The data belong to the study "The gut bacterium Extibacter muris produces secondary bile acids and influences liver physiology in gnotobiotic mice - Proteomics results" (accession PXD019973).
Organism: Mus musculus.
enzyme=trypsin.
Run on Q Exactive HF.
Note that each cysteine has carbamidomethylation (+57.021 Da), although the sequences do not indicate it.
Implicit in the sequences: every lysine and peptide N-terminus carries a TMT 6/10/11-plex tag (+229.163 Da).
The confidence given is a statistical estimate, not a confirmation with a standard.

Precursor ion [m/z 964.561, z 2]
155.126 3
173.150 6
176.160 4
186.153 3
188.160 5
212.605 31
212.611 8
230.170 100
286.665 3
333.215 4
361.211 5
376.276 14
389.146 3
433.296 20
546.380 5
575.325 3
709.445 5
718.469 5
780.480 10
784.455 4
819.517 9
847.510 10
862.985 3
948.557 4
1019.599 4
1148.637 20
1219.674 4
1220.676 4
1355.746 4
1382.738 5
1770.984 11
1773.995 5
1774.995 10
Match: MKETAEAYLGK 99%
Formula: C78[13C]12H149N16[15N]3O24S; Explained intensity: 69%; From protein: Endoplasmic reticulum chaperone BiP (Hspa5, P20029); Protein's organism: Mus musculus; Residues whose order the peaks leave open: none
Assignments:
155.126 3 unassigned
173.150 6 unassigned
176.160 4 unassigned
186.153 3 unassigned
188.160 5 unassigned
212.605 31 unassigned
212.611 8 unassigned
230.170 100 intact tag
286.665 3 unassigned
333.215 4 a1
361.211 5 b1
376.276 14 y1
389.146 3 unassigned
433.296 20 y2
546.380 5 y3
575.325 3 unassigned
709.445 5 y4
718.469 5 b2
780.480 10 y5
784.455 4 y10++
819.517 9 a3
847.510 10 b3
862.985 3 unassigned
948.557 4 b4
1019.599 4 b5
1148.637 20 b6
1219.674 4 b7
1220.676 4 b7 isotope
1355.746 4 unassigned
1382.738 5 b8
1770.984 11 unassigned
1773.995 5 unassigned
1774.995 10 unassigned